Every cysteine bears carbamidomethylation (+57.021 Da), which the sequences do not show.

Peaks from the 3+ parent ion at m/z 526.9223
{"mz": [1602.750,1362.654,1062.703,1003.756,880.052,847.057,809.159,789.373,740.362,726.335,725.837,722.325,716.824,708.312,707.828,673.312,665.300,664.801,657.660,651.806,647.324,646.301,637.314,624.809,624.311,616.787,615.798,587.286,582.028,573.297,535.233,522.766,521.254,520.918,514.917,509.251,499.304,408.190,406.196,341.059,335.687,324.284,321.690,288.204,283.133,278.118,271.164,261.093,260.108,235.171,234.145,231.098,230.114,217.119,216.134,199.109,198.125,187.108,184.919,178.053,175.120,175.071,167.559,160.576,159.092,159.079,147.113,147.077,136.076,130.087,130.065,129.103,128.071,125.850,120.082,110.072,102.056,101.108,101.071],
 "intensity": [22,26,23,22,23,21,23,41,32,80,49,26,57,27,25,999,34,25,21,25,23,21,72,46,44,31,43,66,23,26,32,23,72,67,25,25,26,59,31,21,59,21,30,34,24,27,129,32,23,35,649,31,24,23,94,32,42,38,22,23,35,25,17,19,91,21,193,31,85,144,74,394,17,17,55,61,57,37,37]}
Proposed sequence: LRRDESWTEGDSK 0.99
Modifications: none | Precursor mass error: +1.1 ppm | Backbone bonds with an ion: 7 of 12 | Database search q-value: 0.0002 | Order not shown by the fragments: L1-D4, S6-T8
Peak identities: immonium K 101.108, immonium E 102.056, y1-H2O 129.103, y1-NH3 130.087, y1 147.113, immonium W 159.092, y2-H2O 216.134, y2-NH3 217.119, internal-TE 231.098, y2 234.145, b4²⁺ 271.164, b5²⁺ 335.687, y4 406.196, precursor-H2O³⁺ 520.918, precursor-H2O³⁺ M+1 521.254, b8²⁺ 522.766, y5 535.233, b9²⁺ 587.286, b10²⁺ 615.798, b11-NH3²⁺ 664.801, b11-NH3²⁺ M+1 665.300, b11²⁺ 673.312, b12-H2O²⁺ 707.828, b12-NH3²⁺ 708.312, b12²⁺ 716.824

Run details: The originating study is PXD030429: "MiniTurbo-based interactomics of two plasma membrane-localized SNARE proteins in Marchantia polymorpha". Species sampled: Marchantia polymorpha. enzyme=trypsin. For these measurements the instrument was Q Exactive and fragmentation was done by HCD.